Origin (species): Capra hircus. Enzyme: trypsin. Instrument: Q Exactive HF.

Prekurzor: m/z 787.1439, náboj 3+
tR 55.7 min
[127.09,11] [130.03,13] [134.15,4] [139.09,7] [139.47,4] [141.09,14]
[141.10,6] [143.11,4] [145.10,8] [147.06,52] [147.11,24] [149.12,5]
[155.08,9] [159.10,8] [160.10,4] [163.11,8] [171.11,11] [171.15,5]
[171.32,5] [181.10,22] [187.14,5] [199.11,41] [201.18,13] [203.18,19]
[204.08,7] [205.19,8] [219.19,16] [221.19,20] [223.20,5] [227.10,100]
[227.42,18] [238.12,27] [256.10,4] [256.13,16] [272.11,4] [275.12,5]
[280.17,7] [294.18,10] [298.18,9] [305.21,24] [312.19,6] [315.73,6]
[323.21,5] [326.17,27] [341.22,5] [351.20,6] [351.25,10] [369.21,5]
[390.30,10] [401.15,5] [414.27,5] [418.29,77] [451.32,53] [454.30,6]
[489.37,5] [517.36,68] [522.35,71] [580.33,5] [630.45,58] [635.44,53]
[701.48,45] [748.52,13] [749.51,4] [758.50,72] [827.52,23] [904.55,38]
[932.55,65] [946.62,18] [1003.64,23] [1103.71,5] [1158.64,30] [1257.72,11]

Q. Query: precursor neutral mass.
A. Subtract 1.00728 from the m/z and multiply the result by 3: 2358.410 Da.

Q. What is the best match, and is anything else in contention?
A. [+304.2054]-IVLAGC[+71.0371]PEVVGPTLLAK[+304.2054] (fairly high)

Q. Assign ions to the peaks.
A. 127.09 is int(GP-28), 155.08 is int(GP), 171.11 is int(PT-28), 181.10 is int(PT-18), 199.11 is int(PT), 227.10 is int(PE), 238.12 is int(GPT-18), 256.13 is int(GPT), 272.11 is int(C[+71.0371]P), 305.21 is tag ion, 312.19 is int(PTL), 341.22 is int(VLAG), 369.21 is int(GPTL), 390.30 is a1, 401.15 is int(C[+71.0371]PE), 418.29 is b1, 451.32 is y1, 489.37 is a2, 517.36 is b2, 522.35 is y2, 630.45 is b3, 635.44 is y3, 701.48 is b4, 748.52 is y4, 758.50 is b5, 904.55 is a6, 932.55 is b6, 946.62 is y6, 1003.64 is y7, 1158.64 is b8, 1257.72 is b9

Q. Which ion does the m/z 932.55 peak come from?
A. m/z 932.55 is b6: the first 6 residues (IVLAGC), charge 1+.

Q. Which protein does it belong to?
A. trans-L-3-hydroxyproline dehydratase (L3HYPDH, A0A8C2NPS0), residues 34 to 50.

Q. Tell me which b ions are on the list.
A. b1, b2, b3, b4, b5, b6, b8 and b9.